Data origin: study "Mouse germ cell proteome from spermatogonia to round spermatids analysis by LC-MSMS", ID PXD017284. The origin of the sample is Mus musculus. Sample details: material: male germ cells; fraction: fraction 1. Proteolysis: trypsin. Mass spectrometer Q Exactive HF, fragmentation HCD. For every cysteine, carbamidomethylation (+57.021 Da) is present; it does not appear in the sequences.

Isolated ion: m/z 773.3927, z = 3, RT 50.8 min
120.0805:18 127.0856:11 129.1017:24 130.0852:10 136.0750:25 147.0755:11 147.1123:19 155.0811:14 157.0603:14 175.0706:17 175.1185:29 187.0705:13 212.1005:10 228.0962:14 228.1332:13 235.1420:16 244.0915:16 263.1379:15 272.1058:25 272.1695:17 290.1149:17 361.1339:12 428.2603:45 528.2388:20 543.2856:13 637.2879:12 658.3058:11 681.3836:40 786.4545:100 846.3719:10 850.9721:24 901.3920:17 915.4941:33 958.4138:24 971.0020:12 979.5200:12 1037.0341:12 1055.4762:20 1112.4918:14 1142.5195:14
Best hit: SSADQEEPLPHELRPSAVLSR - 0.90
Molecular formula: C98H160N30O35
Calculated monoisotopic mass: 2317.1662 Da
Precursor error: -4.3 ppm
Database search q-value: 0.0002
Source protein: Germinal-center associated nuclear protein (Mcm3ap, Q9WUU9)
Residues: 672-692
Species: Mus musculus
Assignments: a2 147.0755, b2-H2O 157.0603, b2 175.0706, y1 175.1185, internal AD 187.0705, b3-H2O 228.0962, internal DQ 244.0915, b4 361.1339, y12++ 681.3836, y14++ 786.4545, y15++ 850.9721, y16++ 915.4941, y17-NH3++ 971.0020, y17++ 979.5200, y18++ 1037.0341